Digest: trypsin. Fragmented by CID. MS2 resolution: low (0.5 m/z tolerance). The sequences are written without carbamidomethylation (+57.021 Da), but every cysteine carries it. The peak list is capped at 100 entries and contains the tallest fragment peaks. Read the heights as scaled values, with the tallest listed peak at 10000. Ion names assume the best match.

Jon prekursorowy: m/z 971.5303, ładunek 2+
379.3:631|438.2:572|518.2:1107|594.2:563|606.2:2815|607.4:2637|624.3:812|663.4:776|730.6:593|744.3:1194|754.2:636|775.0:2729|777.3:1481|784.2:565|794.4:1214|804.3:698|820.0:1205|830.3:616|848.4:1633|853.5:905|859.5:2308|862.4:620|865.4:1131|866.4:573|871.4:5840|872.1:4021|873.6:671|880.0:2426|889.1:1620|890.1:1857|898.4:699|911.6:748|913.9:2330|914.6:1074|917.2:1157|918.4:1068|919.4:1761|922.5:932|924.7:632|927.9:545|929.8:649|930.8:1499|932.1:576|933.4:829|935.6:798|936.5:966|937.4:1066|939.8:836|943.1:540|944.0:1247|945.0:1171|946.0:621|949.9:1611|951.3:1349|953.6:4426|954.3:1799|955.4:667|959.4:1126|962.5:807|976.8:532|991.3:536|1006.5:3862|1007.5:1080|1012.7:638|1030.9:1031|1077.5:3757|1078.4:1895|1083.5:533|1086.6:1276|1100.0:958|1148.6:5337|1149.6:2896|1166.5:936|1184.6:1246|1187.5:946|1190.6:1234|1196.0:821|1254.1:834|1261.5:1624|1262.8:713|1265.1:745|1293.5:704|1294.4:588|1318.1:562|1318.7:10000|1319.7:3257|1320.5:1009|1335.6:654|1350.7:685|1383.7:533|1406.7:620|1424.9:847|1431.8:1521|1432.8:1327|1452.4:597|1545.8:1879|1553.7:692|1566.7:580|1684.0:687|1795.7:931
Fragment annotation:
y4: 518.2
b6-18: 606.2
b6: 624.3
b7-18: 663.4
y6: 744.3
b8-17: 777.3
b8: 794.4
b9-17: 848.4
y7: 859.5
y16-18^2: 862.4
b9: 865.4
b9 isotope: 866.4
y16^2: 871.4
b10-17: 919.4
b10: 936.5
precursor-18^2: 962.5
y8: 1006.5
y8 isotope: 1007.5
y9: 1077.5
y9 isotope: 1078.4
b11: 1083.5
y10: 1148.6
y10 isotope: 1149.6
y11: 1261.5
y12: 1318.7
y12 isotope: 1319.7
b14-18: 1406.7
b14: 1424.9
y13: 1431.8
y13 isotope: 1432.8
y14: 1545.8
b15: 1553.7
Peptide: EAPVNIGLAAFDLLEEIK
Reliability: 99%
Mods: none
Calculated monoisotopic mass: 1941.0459 Da
Error: +0.1 ppm
Intensity explained: 48%
Order taken from the database: E1-A2, P3-V4, E16-K18